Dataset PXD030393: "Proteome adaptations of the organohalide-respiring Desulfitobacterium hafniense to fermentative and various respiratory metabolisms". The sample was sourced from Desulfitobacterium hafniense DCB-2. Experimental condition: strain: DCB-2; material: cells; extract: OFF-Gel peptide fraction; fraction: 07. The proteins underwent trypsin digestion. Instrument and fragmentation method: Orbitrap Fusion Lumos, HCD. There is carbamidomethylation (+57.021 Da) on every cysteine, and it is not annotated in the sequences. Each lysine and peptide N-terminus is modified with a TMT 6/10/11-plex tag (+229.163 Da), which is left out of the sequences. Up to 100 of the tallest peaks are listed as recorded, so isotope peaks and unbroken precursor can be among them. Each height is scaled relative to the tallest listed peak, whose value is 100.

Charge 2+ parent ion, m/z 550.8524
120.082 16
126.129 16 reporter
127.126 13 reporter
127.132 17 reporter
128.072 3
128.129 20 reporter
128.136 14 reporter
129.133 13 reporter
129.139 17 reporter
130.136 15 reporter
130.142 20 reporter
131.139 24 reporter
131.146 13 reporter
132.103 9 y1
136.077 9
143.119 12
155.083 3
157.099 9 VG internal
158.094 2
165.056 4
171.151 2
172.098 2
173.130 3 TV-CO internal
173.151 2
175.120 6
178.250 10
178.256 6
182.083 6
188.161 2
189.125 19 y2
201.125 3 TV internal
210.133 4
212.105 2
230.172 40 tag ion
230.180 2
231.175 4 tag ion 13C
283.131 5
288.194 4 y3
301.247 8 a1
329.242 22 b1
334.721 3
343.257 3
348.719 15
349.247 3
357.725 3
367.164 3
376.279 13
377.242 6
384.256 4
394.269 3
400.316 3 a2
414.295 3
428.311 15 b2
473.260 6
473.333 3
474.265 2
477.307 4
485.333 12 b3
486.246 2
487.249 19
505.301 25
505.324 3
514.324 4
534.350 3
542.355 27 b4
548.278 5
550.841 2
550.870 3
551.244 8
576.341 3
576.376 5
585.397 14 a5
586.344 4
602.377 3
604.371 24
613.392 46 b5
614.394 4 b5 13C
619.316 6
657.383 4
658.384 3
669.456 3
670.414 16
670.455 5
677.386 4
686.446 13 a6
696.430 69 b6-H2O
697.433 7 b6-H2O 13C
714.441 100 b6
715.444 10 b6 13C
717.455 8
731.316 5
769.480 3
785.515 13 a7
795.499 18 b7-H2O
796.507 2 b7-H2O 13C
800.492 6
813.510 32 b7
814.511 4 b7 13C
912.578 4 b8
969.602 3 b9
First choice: VVGGATVVGL (very strong)
Mods: only the fixed ones
Chemical formula: C47[13C]4H90N11[15N]O14
Calculated monoisotopic mass: 1099.6804 Da
Mass error: +8.9 ppm
Bond coverage: 9 of 9
Taxon: Desulfitobacterium hafniense
Peptide ends: one end was not made by the enzyme
Stretches of unproven order: none